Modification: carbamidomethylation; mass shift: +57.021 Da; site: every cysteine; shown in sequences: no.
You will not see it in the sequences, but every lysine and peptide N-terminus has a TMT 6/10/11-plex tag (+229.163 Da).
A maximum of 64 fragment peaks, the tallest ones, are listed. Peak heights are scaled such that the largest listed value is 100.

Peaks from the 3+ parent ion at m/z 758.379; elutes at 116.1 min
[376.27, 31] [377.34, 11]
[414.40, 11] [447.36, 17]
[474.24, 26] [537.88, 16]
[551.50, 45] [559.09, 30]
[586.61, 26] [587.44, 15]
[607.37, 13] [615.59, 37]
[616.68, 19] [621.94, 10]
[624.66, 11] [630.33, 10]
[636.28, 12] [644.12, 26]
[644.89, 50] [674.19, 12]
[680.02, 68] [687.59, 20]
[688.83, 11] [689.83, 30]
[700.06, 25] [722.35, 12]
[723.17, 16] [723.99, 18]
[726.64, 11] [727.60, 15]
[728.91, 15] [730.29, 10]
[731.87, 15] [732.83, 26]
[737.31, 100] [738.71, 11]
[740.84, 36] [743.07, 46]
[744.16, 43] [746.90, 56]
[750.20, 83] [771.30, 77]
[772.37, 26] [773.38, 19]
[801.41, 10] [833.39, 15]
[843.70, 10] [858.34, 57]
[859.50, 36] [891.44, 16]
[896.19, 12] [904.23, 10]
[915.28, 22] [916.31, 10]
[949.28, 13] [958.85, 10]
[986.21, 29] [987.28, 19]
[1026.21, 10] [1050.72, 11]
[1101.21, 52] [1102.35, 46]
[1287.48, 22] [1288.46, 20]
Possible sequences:
1. AIDGTNNWWQSPSIQNGR: 99%
Mods: only the fixed ones
Elemental formula: C96[13C]4H150N29[15N]O31
Theoretical neutral mass: 2272.1188 Da
Share of listed intensity explained: 37%
Cleavages seen: 8 of 17
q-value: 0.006
Protein match: Laminin subunit alpha-1 (LAMA1, P25391)
Taxon: Homo sapiens
Observed mass: 2272.115 Da
Peptide ends: one end was not made by the enzyme
Peaks accounted for: 474.24 is y4+; 586.61 is y10++; 644.12 is b9++; 674.19 is y6+; 680.02 is y11++; 737.31 is y12++; 743.07 is b11-H2O++; 771.30 is y7+; 772.37 is y7+ 13C; 801.41 is b6+; 858.34 is y8+; 859.50 is y8+ 13C; 891.44 is b14-H2O++; 915.28 is b7+; 916.31 is b7+ 13C; 1287.48 is b9+; 1288.46 is b9+ 13C

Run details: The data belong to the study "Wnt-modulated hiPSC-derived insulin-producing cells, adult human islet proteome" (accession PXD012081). Sample organism: Homo sapiens. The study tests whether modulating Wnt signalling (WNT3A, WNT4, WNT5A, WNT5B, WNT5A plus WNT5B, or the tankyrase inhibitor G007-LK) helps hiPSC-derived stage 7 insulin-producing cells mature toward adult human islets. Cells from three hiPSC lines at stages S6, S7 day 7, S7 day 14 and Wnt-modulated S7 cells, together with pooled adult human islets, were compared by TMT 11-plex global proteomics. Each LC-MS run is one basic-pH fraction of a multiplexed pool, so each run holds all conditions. Recorded for this sample: run type: fraction series; material: hiPSC-derived pancreatic endocrine cells and adult pancreatic islets (mixed in TMT pool); extract: basic pH reversed-phase peptide fraction. Protease used: trypsin. Instrument: Orbitrap Fusion, CID. MS2 resolution: low (0.5 m/z tolerance).